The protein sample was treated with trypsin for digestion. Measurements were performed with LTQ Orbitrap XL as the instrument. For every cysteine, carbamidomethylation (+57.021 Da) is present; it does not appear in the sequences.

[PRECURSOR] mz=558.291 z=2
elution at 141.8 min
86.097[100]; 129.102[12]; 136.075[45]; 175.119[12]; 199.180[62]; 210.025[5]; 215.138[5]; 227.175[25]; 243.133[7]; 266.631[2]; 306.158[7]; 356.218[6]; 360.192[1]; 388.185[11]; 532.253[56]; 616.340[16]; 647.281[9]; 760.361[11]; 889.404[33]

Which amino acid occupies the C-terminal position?
Arginine, written R.

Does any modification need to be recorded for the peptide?
No, none.

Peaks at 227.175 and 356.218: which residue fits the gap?
The step is 129.043; glutamate (E) has residue mass 129.043 and matches it.

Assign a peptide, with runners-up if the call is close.
LLELDPEMR, probability 99%

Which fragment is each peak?
imm(L/I) at 86.097; y1 at 175.119; a2 at 199.180; int. LE-CO at 215.138; b2 at 227.175; int. LE at 243.133; y4++ at 266.631; y2 at 306.158; b3 at 356.218; y4 at 532.253; y5 at 647.281; y6 at 760.361; y7 at 889.404

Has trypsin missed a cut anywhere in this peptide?
The peptide contains none.

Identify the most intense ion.
The ion observed at m/z 86.097 is imm(L/I). It represents the immonium ion of leucine or isoleucine.